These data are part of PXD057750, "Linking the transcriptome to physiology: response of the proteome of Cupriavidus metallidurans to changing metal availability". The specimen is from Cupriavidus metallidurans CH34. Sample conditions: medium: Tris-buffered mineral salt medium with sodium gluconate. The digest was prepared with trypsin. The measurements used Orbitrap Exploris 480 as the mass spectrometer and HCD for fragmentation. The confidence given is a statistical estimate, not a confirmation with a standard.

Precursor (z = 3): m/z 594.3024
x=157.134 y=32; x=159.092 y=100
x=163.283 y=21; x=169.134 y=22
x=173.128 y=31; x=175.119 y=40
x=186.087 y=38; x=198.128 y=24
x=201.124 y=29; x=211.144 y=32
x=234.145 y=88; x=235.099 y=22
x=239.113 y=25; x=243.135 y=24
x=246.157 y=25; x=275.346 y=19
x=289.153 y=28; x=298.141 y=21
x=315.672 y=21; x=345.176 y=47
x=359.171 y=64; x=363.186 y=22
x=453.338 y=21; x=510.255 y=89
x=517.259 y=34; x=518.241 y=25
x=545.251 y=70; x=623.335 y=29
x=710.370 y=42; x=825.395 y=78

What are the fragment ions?
- 234.145: y2 +SK
- 363.186: y3 +E
- 510.255: y4 +F
- 623.335: y5 +I
- 710.370: y6 +S
- 825.395: y7 +D
- 359.171: b3 +PFN
- 545.251: b4 +W
- 345.176: y3-H2O
- 173.128: internal-SI-CO
- 186.087: internal-GAG
- 201.124: internal-SI
- 159.092: imm W

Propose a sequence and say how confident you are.
PFNWIGAGLDSIFESK - 99%

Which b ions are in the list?
b3 and b4.

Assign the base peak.
What appears at m/z 159.092 is imm W, namely the immonium ion of tryptophan.

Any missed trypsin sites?
Missed sites: 0.